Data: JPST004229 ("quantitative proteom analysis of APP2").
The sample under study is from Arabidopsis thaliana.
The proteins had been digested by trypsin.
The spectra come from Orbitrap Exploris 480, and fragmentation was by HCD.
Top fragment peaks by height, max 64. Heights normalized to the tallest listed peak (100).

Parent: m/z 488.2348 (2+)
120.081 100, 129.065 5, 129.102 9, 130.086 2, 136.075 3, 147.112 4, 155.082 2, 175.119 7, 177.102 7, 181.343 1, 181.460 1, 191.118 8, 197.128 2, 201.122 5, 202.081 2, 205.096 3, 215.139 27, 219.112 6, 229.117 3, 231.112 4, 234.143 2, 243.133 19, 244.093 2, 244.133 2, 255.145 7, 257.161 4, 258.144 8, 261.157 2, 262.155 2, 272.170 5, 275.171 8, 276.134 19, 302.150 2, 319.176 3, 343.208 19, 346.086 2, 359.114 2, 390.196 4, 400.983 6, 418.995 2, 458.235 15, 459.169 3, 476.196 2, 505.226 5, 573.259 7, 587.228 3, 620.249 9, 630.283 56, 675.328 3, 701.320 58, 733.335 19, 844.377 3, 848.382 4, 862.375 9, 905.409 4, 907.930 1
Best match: LEIDDDQK
P(correct): 0.99
PTMs: none
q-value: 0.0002
Observed mass: 974.455 Da
Matched peaks:
120.081 100 <?>, 129.065 5 <?>, 129.102 9 <y1-H2O>, 130.086 2 <y1-NH3>, 136.075 3 <?>, 147.112 4 <y1>, 155.082 2 <?>, 175.119 7 <?>, 177.102 7 <?>, 181.343 1 <?>, 181.460 1 <?>, 191.118 8 <?>, 197.128 2 <?>, 201.122 5 <?>, 202.081 2 <?>, 205.096 3 <?>, 215.139 27 <a2>, 219.112 6 <?>, 229.117 3 <?>, 231.112 4 <?>, 234.143 2 <?>, 243.133 19 <b2>, 244.093 2 <?>, 244.133 2 <?>, 255.145 7 <?>, 257.161 4 <y2-H2O>, 258.144 8 <y2-NH3>, 261.157 2 <?>, 262.155 2 <?>, 272.170 5 <?>, 275.171 8 <y2>, 276.134 19 <?>, 302.150 2 <?>, 319.176 3 <?>, 343.208 19 <?>, 346.086 2 <internal DDD>, 359.114 2 <?>, 390.196 4 <y3>, 400.983 6 <?>, 418.995 2 <?>, 458.235 15 <?>, 459.169 3 <internal IDDD>, 476.196 2 <?>, 505.226 5 <y4>, 573.259 7 <?>, 587.228 3 <?>, 620.249 9 <y5>, 630.283 56 <?>, 675.328 3 <?>, 701.320 58 <?>, 733.335 19 <y6>, 844.377 3 <?>, 848.382 4 <?>, 862.375 9 <y7>, 905.409 4 <?>, 907.930 1 <?>